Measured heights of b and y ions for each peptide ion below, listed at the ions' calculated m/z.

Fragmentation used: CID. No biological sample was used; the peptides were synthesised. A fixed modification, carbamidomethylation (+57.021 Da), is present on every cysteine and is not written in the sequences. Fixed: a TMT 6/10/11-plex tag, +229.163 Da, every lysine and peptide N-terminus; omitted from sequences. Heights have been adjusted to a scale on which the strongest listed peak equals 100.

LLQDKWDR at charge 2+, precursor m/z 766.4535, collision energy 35
343.254 14 b1
417.245 7 y4^2
456.338 8 b2
474.759 2 y5^2
476.225 2 y3
538.788 10 y6^2
584.397 9 b3
595.330 6 y7^2
621.884 2 b6^2
679.398 65 b7^2
699.424 100 b4
833.483 85 y4
948.510 8 y5
1056.682 6 b5
1076.569 5 y6
1189.653 18 y7
1242.761 2 b6
1357.788 85 b7

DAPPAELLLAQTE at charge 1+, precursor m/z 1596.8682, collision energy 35
513.287 4 b3
610.340 1 b4
681.377 8 b5
787.456 1 y7
810.419 41 b6
923.504 50 b7
1036.588 89 b8
1149.672 100 b9
1181.641 33 y11
1220.709 74 b10
1252.678 10 y12
1348.767 56 b11
1449.815 19 b12

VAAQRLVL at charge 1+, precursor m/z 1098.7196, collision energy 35
329.239 9 b1
400.276 20 b2
471.313 24 b3
500.355 6 y4
599.371 38 b4
628.414 7 y5
699.451 9 y6
755.473 82 b5
770.488 11 y7
868.557 38 b6
967.625 100 b7

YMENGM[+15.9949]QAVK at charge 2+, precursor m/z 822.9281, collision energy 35
376.276 100 y1
393.234 33 b1
475.344 33 y2
653.317 67 b3
767.360 33 b4
1269.581 33 b9

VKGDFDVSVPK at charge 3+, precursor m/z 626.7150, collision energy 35
237.168 2 y2^2
329.239 2 b1
343.752 5 b2^2
376.276 9 y1
429.776 65 b4^2
473.328 100 y2
503.310 6 b5^2
560.824 90 b6^2
572.397 9 y3
596.824 5 y9^2
610.358 34 b7^2
653.874 62 b8^2
659.429 20 y4
703.408 39 b9^2
751.935 2 b10^2
758.497 26 y5
775.453 3 y10^2
858.545 1 b4
873.524 2 y6
1005.613 1 b5
1020.593 14 y7
1120.640 1 b6
1306.741 1 b8
1405.809 3 b9

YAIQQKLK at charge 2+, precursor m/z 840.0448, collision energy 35
376.276 100 y1
393.234 55 b1
464.271 87 b2
487.842 21 y4^2
489.360 45 y2
551.871 18 y5^2
577.355 67 b3
595.869 58 b6^2
608.413 18 y6^2
643.932 38 y7^2
652.411 70 b7^2
705.413 55 b4
833.472 42 b5
846.618 24 y3
974.676 58 y4
1102.735 75 y5
1190.730 59 b6
1215.819 36 y6
1286.856 85 y7
1303.814 73 b7

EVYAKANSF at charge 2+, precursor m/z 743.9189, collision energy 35
359.213 42 b1
458.281 32 b2
525.323 54 b5^2
560.842 31 b6^2
617.863 100 b7^2
621.345 29 b3
661.379 61 b8^2
692.382 22 b4
795.456 24 y5
866.493 35 y6
1029.557 62 y7
1049.640 4 b5
1120.677 3 b6
1128.625 46 y8